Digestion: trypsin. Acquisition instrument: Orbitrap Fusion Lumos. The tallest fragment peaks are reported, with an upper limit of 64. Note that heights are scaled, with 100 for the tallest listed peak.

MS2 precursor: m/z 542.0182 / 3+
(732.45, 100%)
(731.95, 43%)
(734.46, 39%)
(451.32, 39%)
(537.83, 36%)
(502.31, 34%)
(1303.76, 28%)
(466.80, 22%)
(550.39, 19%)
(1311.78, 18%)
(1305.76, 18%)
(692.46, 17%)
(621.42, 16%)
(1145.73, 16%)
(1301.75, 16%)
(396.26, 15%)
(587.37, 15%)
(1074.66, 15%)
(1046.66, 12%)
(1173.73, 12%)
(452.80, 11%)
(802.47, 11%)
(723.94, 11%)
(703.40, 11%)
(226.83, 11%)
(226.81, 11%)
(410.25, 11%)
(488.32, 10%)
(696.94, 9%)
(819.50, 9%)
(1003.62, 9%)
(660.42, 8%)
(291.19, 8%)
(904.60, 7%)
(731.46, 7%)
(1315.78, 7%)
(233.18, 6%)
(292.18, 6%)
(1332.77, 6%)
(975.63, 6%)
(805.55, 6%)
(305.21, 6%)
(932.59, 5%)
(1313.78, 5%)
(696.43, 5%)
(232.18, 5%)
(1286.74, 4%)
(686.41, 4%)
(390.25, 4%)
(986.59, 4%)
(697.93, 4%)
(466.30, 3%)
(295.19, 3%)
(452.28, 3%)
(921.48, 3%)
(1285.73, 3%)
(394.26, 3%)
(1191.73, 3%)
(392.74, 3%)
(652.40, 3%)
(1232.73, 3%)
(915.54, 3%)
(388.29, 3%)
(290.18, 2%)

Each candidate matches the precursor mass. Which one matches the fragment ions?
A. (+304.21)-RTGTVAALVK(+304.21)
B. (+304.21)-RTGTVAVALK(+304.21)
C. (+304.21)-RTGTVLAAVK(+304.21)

C fits best.

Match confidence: 99%
Annotation: 305.21 [tag ion] | 410.25 [b5^2] | 451.32 [y1] | 466.80 [b6^2] | 502.31 [b7^2] | 537.83 [b8^2] | 550.39 [y2] | 587.37 [b9^2] | 621.42 [y3] | 692.46 [y4] | 703.40 [b4-NH3] | 802.47 [b5-NH3] | 805.55 [y5] | 819.50 [b5] | 932.59 [b6] | 975.63 [a7] | 986.59 [b7-NH3] | 1003.62 [b7] | 1046.66 [a8] | 1074.66 [b8] | 1145.73 [a9] | 1173.73 [b9]